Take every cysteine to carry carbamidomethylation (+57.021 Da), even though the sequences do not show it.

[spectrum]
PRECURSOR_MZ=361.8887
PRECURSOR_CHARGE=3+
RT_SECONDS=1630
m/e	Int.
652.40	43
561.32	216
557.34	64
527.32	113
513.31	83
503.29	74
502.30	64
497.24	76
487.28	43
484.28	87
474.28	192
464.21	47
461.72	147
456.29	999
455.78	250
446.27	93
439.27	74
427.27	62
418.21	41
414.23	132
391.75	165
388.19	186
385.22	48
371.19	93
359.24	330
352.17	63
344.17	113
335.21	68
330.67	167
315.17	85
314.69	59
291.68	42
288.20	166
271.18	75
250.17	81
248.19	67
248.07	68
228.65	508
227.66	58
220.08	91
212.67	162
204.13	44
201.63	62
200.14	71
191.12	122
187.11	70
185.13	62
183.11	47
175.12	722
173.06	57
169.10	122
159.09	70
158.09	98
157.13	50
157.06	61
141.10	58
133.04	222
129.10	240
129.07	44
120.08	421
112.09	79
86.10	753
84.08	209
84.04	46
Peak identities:
K-17 immonium	84.08
L/I immonium	86.10
R-17 immonium	112.09
internal PA-28	141.10
internal AL-28	157.13
y(1)-17	158.09
internal PA	169.10
y(1)	175.12
b(2)-17	183.11
internal AL	185.13
b(2)	200.14
y(4)^2+	228.65
y(2)-17	271.18
y(2)	288.20
b(6)^2+	314.69
b(3)	315.17
y(3)	359.24
b(4)	414.23
y(4)-17	439.27
b(9)-18^2+	446.27
y(4)	456.29
b(5)	527.32
y(5)	557.34
Match: AKDVLTPALR
Conf.: confident
Mods: none
Explained intensity: 53%
Bonds covered: 8 of 9
Order taken from the database: A1-K2

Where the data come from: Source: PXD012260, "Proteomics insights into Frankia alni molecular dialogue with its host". The specimen is from Frankia alni ACN14a. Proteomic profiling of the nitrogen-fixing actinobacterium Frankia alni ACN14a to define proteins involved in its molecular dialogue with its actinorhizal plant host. Cleavage enzyme: trypsin. The instrument in this experiment was Q Exactive.